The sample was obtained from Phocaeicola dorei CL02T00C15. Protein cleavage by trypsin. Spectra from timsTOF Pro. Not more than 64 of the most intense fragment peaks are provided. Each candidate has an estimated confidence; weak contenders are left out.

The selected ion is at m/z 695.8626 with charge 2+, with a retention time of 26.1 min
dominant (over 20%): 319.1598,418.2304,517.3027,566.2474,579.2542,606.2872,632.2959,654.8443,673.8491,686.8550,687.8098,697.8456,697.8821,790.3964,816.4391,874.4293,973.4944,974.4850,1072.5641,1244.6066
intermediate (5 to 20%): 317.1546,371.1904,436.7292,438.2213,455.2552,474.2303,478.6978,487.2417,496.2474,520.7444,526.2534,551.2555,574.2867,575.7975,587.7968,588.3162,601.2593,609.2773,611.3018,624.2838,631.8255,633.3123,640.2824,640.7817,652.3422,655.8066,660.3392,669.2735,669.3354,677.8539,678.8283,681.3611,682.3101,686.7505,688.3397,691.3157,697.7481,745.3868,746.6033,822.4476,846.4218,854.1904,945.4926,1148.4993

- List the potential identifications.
  1. SRTETGIEVVGDK [99%]

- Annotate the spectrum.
  y3 (319.1598) | b8 (874.4293) | y4 (418.2304) | precursor-H2O^2 (686.8550) | b9 (973.4944) | b6 (632.2959) | b10 (1072.5641) | y5 (517.3027) | b12 (1244.6066) | y8 (816.4391) | b9^2 (487.2417) | y12^2 (652.3422) | a9 (945.4926) | b7 (745.3868) | b4 (474.2303) | y11^2 (574.2867) | internal VVGD (371.1904)